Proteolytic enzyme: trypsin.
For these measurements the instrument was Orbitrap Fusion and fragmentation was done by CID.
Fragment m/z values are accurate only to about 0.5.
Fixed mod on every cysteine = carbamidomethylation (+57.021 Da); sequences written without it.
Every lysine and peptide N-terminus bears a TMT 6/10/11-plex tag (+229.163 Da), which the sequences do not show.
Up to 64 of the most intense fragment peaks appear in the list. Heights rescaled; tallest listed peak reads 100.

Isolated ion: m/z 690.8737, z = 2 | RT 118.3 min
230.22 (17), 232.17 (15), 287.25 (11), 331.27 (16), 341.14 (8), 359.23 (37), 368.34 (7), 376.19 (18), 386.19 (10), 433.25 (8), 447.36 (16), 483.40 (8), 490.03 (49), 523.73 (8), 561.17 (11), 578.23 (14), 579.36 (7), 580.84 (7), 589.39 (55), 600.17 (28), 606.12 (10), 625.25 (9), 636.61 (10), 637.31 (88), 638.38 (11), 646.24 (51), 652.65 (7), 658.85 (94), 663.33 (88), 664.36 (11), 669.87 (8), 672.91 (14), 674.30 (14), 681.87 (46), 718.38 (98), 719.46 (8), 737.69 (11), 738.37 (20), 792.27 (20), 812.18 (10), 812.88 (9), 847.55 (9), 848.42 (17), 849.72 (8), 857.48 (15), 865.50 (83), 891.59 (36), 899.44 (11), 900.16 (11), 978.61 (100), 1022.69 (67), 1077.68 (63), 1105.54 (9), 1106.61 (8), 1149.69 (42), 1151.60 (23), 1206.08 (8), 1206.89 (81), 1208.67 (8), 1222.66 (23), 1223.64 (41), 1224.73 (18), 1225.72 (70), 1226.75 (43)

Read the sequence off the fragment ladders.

Precursor (2+) at m/z 690.8737: neutral mass 1379.733 Da.

Starting from water plus a proton (19.018), the y series reads from the C-terminus:
y? 663.33: +644.31 = a gap of unknown composition
y? 891.59: +228.26 = maybe D + L/I, or E + V, or M + P, or N + N; order not shown
y? 1022.69: +131.10 = M
From the final y ion to the whole peptide (MH+): 358.05 = E with the terminal +229.16

b ladder from the N-terminus, baseline proton = 1.007:
b1 359.23: +358.22 = E with the terminal +229.16
b3 589.39: +230.16 = maybe D + D, or E + T, or M + V; order not shown
b4 718.38: +128.99 = E
b5 865.50: +147.12 = F
b6 978.61: +113.11 = L/I
b7 1077.68: +99.07 = V
Last b -> MH+ - H2O (whole peptide): 285.05 = maybe E + R, or V + W; order not shown

Given the precursor mass, the b ion at 589.39 and the y ion at 891.59 break bonds that are 99.23 apart: V

Together the steps give EMVEFLV{285.05}, with each open stretch written as its mass. L stands for leucine or isoleucine, which have the same mass.

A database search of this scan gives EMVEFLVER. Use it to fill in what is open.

- ER: calculated 285.144, observed 285.05
The peptide's calculated mass is 1379.732 Da.

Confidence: 0.99
Assigned peaks: y2-17 = 287.25 | a1 = 331.27 | b1 = 359.23 | y3-17 = 386.19 | b3 = 589.39 | y5 = 663.33 | y5 M+1 = 664.36 | precursor-18^2+ = 681.87 | b4 = 718.38 | b4 M+1 = 719.46 | b5-18 = 847.55 | b5 = 865.50 | y7 = 891.59 | b6 = 978.61 | y8 = 1022.69 | b7 = 1077.68